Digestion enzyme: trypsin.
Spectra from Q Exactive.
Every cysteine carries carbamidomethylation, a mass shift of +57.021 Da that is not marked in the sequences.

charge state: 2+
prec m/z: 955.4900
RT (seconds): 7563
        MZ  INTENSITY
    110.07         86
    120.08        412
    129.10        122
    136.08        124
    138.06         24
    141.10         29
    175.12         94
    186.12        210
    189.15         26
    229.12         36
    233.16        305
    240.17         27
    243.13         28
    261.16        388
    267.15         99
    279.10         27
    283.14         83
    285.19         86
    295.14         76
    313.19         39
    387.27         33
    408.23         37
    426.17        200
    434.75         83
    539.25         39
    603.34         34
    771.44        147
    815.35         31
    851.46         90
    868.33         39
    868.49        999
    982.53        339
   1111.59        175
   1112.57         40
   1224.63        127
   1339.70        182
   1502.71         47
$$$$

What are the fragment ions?
175.12 y1 | 387.27 y3 | 603.34 y5 | 771.44 y7 | 868.49 y8 | 434.75 y8++ | 982.53 y9 | 1111.59 y10 | 1339.70 y12 | 261.16 b2 | 408.23 b3 | 851.46 y8-NH3 | 233.16 a2 | 229.12 DL internal | 243.13 LE internal | 267.15 FF-CO internal | 279.10 YD internal | 295.14 FF internal | 426.17 FYD internal | 539.25 FYDL internal | 120.08 imm F | 136.08 imm Y

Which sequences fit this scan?
IFFYDLENPPASEVIR (confidence 0.99)